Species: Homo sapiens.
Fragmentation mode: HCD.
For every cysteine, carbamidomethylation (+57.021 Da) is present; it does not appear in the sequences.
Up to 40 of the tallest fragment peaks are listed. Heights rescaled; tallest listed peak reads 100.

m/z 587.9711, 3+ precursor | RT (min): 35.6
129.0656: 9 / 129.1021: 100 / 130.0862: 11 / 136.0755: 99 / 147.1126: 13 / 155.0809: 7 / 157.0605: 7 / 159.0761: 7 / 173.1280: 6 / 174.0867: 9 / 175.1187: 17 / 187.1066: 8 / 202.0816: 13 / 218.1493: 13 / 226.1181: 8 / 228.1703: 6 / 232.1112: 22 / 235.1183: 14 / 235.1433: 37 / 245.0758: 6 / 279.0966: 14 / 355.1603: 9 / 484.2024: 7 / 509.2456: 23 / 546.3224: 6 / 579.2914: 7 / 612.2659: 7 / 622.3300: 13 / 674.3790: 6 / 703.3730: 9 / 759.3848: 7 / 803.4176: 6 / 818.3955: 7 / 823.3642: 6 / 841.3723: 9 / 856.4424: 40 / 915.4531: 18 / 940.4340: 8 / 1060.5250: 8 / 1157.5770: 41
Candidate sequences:
#1 VYDVKPGAEEQTQVAK [fairly high]
Elemental formula: C77H124N20O27
Precursor mass error: -1.7 ppm
Matched intensity: 56%
Bond coverage: 7 of 15
From protein: N-terminal kinase-like protein (SCYL1, Q96KG9)
Precursor neutral mass: 1760.891 Da
Stretches of unproven order: V1-K5, G7-E9, T12-V14
Peak identities:
m/z 129.1021: y1-H2O
m/z 130.0862: y1-NH3
m/z 136.0755: imm(Y)
m/z 147.1126: y1
m/z 218.1493: y2
m/z 226.1181: int PGA
m/z 235.1433: a2
m/z 355.1603: int PGAE
m/z 484.2024: int PGAEE
m/z 546.3224: y5
m/z 579.2914: y11^2
m/z 674.3790: y6
m/z 803.4176: y7
m/z 1060.5250: y10
m/z 1157.5770: y11